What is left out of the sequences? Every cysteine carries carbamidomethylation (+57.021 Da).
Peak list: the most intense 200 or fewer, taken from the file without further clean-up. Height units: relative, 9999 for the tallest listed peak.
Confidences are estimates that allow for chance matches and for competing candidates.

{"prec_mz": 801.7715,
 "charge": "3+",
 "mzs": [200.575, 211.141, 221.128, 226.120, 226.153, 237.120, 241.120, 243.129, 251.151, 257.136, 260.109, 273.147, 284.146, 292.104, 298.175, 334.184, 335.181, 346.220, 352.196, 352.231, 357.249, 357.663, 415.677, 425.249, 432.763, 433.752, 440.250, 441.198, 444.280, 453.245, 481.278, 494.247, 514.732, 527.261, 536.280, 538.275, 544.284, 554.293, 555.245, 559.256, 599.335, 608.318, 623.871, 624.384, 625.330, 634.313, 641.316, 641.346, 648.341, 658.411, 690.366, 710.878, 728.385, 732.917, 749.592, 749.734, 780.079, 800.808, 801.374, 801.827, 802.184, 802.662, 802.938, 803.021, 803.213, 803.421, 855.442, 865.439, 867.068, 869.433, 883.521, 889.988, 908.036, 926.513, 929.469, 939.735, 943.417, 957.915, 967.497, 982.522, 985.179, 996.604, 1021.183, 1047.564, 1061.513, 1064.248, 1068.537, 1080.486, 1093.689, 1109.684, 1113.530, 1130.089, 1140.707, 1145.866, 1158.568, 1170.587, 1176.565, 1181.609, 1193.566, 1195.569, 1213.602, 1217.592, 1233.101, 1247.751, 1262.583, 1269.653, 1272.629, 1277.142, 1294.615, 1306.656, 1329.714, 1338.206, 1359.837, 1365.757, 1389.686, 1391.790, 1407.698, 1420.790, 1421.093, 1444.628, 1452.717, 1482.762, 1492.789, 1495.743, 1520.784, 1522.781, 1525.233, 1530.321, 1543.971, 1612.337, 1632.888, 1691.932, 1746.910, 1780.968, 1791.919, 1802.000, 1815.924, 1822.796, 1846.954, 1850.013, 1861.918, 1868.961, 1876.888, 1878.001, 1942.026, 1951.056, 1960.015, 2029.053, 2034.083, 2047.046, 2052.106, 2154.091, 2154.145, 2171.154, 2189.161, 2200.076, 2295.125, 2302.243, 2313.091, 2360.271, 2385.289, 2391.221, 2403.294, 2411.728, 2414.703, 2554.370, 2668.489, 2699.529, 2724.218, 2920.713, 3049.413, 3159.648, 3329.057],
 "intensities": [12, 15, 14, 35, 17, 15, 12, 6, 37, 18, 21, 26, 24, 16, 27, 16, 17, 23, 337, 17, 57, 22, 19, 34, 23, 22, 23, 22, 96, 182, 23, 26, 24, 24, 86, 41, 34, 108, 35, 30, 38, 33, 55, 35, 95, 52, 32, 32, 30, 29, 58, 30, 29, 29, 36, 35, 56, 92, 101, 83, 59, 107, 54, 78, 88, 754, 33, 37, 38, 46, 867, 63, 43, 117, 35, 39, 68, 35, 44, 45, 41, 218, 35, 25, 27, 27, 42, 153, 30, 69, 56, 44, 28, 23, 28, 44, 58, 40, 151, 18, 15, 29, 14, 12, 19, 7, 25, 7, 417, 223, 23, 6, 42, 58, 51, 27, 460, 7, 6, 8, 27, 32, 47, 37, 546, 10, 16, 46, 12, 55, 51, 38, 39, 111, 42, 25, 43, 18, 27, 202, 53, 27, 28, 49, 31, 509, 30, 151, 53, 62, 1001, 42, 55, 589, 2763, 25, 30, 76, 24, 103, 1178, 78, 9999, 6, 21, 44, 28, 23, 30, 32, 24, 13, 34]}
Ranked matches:
1. TLHTTASNW(diox)LHLIPQTLSPLK	0.35
Assignments: 298.18 internal-LSP; 334.18 b3-H2O; 352.20 b3; 357.25 y3; 425.25 a4; 433.75 y8-NH3²⁺; 440.25 internal-IPQT; 444.28 y4; 453.25 b4; 536.28 b5-H2O; 554.29 b5; 623.87 y11²⁺; 625.33 b6; 658.41 y6; 883.52 y8; 889.99 y15²⁺; 996.60 y9; 1109.68 y10; 1294.62 b11; 1359.84 y12; 1389.69 b12-H2O; 1407.70 b12; 1492.79 a13; 1520.78 b13; 1691.93 y14; 1846.95 b16; 1850.01 y16; 1942.03 b17-H2O; 1951.06 y17; 1960.02 b17; 2029.05 b18-H2O; 2034.08 y18-H2O; 2047.05 b18; 2052.11 y18; 2171.15 y19-H2O; 2189.16 y19; 2302.24 y20; 2403.29 p

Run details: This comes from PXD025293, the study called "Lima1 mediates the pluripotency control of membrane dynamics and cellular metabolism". Sample from Mus musculus. Conditions of this sample: treatment: proximity-dependent biotinylation of Lima1 interactors; extract: anti-biotin antibody enrichment of biotinylated peptides. Enzyme: trypsin. Acquisition instrument: timsTOF Pro. Where isotope peaks gave a fragment's charge, it was converted to its singly charged m/z.